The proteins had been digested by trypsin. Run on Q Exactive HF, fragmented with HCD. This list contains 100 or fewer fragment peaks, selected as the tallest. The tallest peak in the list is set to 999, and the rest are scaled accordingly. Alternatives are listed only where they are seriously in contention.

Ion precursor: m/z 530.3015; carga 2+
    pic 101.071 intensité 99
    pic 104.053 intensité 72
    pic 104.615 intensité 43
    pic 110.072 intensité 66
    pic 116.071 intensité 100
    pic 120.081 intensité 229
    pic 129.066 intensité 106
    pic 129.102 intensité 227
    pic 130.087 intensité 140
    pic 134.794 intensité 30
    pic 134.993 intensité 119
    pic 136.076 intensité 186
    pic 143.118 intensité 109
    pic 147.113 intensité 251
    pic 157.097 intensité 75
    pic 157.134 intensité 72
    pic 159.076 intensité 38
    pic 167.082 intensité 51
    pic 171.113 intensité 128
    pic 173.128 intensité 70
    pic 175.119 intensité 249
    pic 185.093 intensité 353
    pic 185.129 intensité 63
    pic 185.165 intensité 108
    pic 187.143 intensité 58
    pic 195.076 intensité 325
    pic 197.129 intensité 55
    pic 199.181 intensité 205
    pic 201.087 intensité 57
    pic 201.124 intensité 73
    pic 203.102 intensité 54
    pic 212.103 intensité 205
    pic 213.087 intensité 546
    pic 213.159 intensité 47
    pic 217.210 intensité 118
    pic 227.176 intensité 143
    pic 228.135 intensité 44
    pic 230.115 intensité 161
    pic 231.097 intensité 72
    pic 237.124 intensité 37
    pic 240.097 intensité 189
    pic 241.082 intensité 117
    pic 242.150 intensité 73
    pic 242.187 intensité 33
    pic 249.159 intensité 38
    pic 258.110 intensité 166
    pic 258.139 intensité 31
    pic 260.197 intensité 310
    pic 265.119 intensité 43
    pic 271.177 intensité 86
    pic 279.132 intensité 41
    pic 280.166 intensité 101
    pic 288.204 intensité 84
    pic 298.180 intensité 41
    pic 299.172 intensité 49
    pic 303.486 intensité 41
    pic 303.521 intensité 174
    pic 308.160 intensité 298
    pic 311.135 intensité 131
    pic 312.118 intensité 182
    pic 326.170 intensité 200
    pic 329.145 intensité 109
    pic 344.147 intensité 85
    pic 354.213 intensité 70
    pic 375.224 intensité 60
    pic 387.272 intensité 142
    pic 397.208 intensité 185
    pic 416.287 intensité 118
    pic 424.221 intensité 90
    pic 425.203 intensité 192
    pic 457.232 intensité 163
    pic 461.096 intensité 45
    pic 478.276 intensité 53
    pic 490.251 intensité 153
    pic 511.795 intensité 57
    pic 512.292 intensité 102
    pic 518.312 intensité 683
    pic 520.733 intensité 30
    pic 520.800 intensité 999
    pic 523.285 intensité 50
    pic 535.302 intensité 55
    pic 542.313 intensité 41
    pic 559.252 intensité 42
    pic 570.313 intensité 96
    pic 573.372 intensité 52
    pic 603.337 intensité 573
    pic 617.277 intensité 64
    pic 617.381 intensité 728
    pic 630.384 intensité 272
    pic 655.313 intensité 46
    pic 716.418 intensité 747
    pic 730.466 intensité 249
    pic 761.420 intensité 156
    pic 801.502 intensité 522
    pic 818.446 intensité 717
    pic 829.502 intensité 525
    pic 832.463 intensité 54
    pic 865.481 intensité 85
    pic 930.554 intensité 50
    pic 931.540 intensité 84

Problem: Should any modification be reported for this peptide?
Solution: No reportable modification.

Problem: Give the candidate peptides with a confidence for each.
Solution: AGLGMVDGVLK [0.90]

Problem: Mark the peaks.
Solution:
101.071	a2
104.053	imm M
129.066	b2
129.102	y1-H2O
130.087	y1-NH3
147.113	y1
242.150	b3
242.187	y2-H2O
260.197	y2
271.177	a4
299.172	b4
416.287	y4
630.384	y6
761.420	y7
818.446	y8

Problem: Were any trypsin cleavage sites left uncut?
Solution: There are none.

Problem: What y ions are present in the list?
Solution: y1, y2, y4, y6, y7 and y8.

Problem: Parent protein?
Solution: Uracil phosphoribosyltransferase (upp, A0A3D9KC37, Cohnella phaseoli), residues 80 to 90 (not unique: other genes encoding it, 1).